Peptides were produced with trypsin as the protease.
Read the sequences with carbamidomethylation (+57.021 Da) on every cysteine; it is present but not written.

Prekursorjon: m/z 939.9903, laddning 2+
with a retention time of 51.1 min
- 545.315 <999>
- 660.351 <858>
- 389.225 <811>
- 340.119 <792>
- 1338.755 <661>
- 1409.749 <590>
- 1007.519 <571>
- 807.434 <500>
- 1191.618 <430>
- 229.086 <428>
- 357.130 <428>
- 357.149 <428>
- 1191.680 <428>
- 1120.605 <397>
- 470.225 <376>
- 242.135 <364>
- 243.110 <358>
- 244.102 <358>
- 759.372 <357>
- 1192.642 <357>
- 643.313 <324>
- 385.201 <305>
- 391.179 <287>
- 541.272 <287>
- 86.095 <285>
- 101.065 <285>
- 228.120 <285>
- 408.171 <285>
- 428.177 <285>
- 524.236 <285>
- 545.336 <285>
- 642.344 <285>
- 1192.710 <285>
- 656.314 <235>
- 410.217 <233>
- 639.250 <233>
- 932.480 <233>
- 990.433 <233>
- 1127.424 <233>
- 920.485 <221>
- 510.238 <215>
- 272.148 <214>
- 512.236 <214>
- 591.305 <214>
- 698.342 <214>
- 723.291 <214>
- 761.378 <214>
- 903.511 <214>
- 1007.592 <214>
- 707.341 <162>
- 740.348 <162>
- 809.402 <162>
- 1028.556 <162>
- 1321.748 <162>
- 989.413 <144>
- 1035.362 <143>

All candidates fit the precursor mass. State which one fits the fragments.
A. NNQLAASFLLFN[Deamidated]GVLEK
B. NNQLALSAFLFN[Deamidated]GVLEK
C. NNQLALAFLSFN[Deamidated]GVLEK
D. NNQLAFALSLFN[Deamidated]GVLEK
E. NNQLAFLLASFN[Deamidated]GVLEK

NNQLAFALSLFN[Deamidated]GVLEK, candidate D. b and y ions matched to peaks: 7 for A, 7 for B, 7 for C, 10 for D and 8 for E.

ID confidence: 95%
Ions assigned: y5 at 545.336, y6 at 660.351, y7 at 807.434, y10 at 1120.605, y11 at 1191.680, y12 at 1338.755, y13 at 1409.749, b3 at 357.149, b5 at 541.272, b7 at 759.372, y6-H2O at 642.344, b3-NH3 at 340.119, immonium L/I at 86.095